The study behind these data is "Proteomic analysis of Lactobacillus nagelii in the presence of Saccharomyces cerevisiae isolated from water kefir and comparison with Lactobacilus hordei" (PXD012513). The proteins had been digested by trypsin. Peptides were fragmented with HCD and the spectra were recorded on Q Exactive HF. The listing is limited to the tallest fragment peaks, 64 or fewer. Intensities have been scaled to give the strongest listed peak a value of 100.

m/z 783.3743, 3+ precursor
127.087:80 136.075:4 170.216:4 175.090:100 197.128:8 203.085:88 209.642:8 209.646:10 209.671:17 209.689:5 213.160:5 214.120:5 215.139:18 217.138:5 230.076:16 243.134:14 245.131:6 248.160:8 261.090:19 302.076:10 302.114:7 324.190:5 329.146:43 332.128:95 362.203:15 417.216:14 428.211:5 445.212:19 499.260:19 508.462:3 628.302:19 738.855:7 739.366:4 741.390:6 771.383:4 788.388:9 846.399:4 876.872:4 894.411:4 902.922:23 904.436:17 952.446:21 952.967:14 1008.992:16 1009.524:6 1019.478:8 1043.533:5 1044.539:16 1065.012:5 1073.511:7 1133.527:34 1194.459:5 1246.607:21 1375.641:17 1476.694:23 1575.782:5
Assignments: 248.160 y2+; 362.203 y3+; 499.260 y4+; 628.302 y5+; 741.390 y6+; 904.436 y7+; 1019.478 y8+; 1133.527 y9+; 1246.607 y10+; 1375.641 y11+; 1476.694 y12+; 738.855 y12++; 1575.782 y13+; 788.388 y13++; 902.922 y15++; 952.446 y16++; 1008.992 y17++; 1073.511 y18++; 203.085 b2+; 332.128 b3+; 445.212 b4+; 894.411 y15-NH3++; 1065.012 y18-NH3++; 175.090 a2+; 417.216 a4+; 213.160 internal IV; 214.120 internal VN; 215.139 internal EI-CO; 230.076 internal ND; 243.134 internal EI; 261.090 internal ME; 329.146 internal VND; 428.211 internal VNDV; 136.075 Imm-Y
Candidate sequences:
* AMEIVNDVTELNDYLEHNTK (high, 99%)
Molecular formula: C100H158N26O37S
Calculated monoisotopic mass: 2347.1002 Da
Intensity explained: 76%
Bonds covered: 16 of 19
Order not shown by the fragments: A1-M2, N6-D7, T19-K20